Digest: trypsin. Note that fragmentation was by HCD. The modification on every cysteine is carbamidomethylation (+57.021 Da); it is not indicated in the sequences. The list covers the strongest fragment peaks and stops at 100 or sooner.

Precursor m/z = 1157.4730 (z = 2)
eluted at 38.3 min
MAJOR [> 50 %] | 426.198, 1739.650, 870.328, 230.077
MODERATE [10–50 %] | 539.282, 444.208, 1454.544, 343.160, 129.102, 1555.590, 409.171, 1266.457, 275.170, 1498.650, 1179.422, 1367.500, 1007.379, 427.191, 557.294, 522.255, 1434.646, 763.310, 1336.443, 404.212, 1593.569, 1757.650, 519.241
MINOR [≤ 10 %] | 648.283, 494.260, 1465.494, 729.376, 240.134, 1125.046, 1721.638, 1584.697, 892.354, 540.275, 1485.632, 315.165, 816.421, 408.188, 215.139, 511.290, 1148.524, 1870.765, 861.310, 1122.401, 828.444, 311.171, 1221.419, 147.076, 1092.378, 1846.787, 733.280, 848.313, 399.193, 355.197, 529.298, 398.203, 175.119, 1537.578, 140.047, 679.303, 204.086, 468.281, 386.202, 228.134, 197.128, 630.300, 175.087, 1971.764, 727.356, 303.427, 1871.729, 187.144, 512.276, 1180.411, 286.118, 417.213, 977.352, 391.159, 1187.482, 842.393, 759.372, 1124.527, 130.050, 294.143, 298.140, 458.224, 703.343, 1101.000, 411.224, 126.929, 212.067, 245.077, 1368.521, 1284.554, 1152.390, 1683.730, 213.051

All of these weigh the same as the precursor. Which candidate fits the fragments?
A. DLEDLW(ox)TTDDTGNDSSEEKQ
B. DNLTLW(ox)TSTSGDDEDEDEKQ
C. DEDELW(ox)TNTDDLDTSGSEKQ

B

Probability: 90%
Labelled peaks:
| m/z | ion |
|---|---|
| 130.050 | y1-NH3 |
| 147.076 | y1 |
| 187.144 | int(LT-CO) |
| 197.128 | int(LT-H2O) |
| 212.067 | b2-H2O |
| 213.051 | b2-NH3 |
| 215.139 | int(LT) |
| 228.134 | int(NL) |
| 230.077 | b2 |
| 245.077 | int(DE) |
| 275.170 | y2 |
| 315.165 | a3 |
| 343.160 | b3 |
| 386.202 | y3-H2O |
| 391.159 | int(W(ox)TS) |
| 404.212 | y3 |
| 417.213 | int(TLW(ox)) |
| 426.198 | b4-H2O |
| 444.208 | b4 |
| 519.241 | y4 |
| 529.298 | a5 |
| 539.282 | b5-H2O |
| 540.275 | b5-NH3 |
| 557.294 | b5 |
| 648.283 | y5 |
| 759.372 | b6 |
| 763.310 | y6 |
| 842.393 | b7-H2O |
| 870.328 | y15-H2O(2+) |
| 892.354 | y7 |
| 1007.379 | y8 |
| 1122.401 | y9 |
| 1179.422 | y10 |
| 1266.457 | y11 |
| 1367.500 | y12 |
| 1454.544 | y13 |
| 1537.578 | y14-H2O |
| 1555.590 | y14 |
| 1739.650 | y15-H2O |
| 1757.650 | y15 |
| 1870.765 | y16 |
| 1971.764 | y17 |